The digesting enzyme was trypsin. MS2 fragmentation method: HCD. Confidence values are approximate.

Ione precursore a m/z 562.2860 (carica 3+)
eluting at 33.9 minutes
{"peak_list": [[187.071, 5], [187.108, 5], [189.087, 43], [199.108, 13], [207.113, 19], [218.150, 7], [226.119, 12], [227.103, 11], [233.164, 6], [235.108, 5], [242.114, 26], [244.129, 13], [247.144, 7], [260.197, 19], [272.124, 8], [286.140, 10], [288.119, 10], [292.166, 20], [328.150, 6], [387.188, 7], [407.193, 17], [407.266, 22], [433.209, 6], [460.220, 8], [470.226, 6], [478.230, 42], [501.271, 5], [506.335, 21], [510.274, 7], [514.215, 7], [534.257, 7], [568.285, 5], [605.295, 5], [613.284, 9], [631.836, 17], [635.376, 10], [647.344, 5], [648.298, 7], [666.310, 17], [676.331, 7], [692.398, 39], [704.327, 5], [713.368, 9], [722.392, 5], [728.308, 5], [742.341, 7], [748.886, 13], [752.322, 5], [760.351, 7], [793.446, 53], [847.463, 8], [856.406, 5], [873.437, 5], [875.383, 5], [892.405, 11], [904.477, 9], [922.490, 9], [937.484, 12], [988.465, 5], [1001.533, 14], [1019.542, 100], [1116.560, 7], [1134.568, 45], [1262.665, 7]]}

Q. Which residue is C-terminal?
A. Lysine, symbol K.

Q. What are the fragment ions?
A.
m/z 260.197: y2+ +IK
m/z 407.266: y3+ +F
m/z 506.335: y4+ +V
m/z 635.376: y5+ +E
m/z 692.398: y6+ +G
m/z 793.446: y7+ +T
m/z 922.490: y8+ +E
m/z 1019.542: y9+ +P
m/z 510.274: y9++
m/z 1134.568: y10+ +D
m/z 1262.665: y11+ +K
m/z 631.836: y11++
m/z 713.368: y12++ +Y
m/z 748.886: y13++ +A
m/z 189.087: b2+ +ST
m/z 666.310: b6+
m/z 892.405: b8+ +PE
m/z 904.477: y8-H2O+
m/z 1001.533: y9-H2O+
m/z 501.271: y9-H2O++
m/z 1116.560: y10-H2O+
m/z 242.114: b3-H2O+
m/z 534.257: b5-NH3+
m/z 648.298: b6-H2O+
m/z 875.383: b8-NH3+
m/z 704.327: b13-H2O++
m/z 187.071: int GE
m/z 199.108: int PE-CO
m/z 207.113: int AY-CO
m/z 227.103: int PE
m/z 235.108: int AY
m/z 244.129: int KD
m/z 247.144: int VF
m/z 286.140: int GEV
m/z 288.119: int ETG
m/z 292.166: int YK
m/z 328.150: int PET
m/z 387.188: int TGEV
m/z 407.193: int YKD
m/z 433.209: int GEVF
m/z 470.226: int KDPE
m/z 478.230: int AYKD
m/z 514.215: int PETGE
m/z 613.284: int PETGEV

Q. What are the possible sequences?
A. STAYKDPETGEVFIK
Probability: 99%

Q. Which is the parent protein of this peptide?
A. START domain-containing protein (CT1170, Q8KD84), residues 103 to 117.

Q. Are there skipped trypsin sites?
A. Missed sites: 1, after K5.

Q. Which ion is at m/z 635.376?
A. At m/z 635.376 the ion is y5+, which denotes the last 5 residues (EVFIK), charge 1+.